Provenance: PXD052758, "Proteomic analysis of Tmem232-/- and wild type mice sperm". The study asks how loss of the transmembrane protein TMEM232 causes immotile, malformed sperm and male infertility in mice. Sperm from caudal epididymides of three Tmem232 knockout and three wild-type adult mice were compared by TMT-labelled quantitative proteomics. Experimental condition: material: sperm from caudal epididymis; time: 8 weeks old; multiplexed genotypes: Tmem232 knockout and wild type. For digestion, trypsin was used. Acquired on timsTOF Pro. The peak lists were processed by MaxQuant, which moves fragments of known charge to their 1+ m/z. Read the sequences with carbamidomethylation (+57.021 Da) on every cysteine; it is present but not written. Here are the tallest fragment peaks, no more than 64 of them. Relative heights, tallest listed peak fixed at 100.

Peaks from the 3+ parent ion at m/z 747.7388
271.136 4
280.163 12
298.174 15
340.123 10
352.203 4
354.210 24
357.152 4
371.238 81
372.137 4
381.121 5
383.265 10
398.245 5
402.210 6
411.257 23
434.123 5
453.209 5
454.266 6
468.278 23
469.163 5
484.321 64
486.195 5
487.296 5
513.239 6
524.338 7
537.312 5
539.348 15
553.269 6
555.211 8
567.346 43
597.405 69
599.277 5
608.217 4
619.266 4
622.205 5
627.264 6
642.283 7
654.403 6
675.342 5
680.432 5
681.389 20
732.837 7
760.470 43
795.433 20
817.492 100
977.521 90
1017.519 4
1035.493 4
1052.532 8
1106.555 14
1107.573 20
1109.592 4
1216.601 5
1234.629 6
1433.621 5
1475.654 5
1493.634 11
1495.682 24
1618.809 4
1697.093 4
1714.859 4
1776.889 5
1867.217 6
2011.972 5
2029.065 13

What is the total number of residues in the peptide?
It has 20 residues.

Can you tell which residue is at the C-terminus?
Arginine (R).

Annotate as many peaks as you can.
- y3 +PVR, 371.24
- y4 +L, 484.32
- y5 +I, 597.41
- y6 +Y, 760.47
- y7 +G, 817.49
- y8 +C, 977.52
- y9 +E, 1106.56
- y10 +Q, 1234.63
- y14, 1618.81
- y18, 2029.07
- b7, 680.43
- y3-17, 354.21
- y10-18, 1216.60
- y15-17, 1714.86
- int PSI-18, 280.16
- int PSI, 298.17
- int NNQ, 357.15
- int CGY, 381.12
- int IIGV, 383.27
- int PSII, 411.26
- int PSIIG, 468.28
- int NNQE, 486.20
- int PSIIGV, 567.35

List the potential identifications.
IVPSIIGVNNQECGYILPVR
Confidence in the match: very strong, 99%
Runners-up: nothing close

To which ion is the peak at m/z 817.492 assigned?
m/z 817.492, ion y7, the last 7 residues (GYILPVR), charge 1+.